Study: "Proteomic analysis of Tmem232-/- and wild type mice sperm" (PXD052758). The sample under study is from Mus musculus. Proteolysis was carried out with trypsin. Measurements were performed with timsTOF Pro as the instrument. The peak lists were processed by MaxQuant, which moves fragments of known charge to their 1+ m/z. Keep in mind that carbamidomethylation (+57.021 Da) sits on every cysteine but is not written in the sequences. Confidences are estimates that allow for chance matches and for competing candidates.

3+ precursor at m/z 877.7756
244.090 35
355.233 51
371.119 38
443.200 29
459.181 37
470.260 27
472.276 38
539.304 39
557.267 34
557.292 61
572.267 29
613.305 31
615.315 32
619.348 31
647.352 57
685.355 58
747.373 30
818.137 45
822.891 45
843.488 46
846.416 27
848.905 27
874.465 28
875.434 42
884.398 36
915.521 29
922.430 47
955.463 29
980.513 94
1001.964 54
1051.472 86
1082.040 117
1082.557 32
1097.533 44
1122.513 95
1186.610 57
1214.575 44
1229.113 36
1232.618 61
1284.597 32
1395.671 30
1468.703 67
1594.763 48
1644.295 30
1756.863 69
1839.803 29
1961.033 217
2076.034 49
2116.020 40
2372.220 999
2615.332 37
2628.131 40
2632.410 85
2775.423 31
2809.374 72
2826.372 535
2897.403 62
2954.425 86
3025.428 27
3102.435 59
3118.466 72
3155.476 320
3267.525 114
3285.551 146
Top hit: CVPLSDPDSNFQGLQAHLLQHVR
How sure: 0.90
Calculated mass: 2630.3024 Da | Mass error: +1.0 ppm | Protein: GDH/6PGL endoplasmic bifunctional protein (H6pd, Q8CFX1) | Taxon: Mus musculus | Neutral mass: 2630.305 Da | Residues the ladder does not order: C1-V2, P3-S5, P7-D8, S9-L19, Q20-V22
Explained peaks: 539.304 (y4+), 874.465 (y15++), 980.513 (y17++), 2372.220 (y21+), 1186.610 (y21++), 557.267 (b5+), 884.398 (b8+), 1229.113 (b22++), 355.233 (int. LLQ)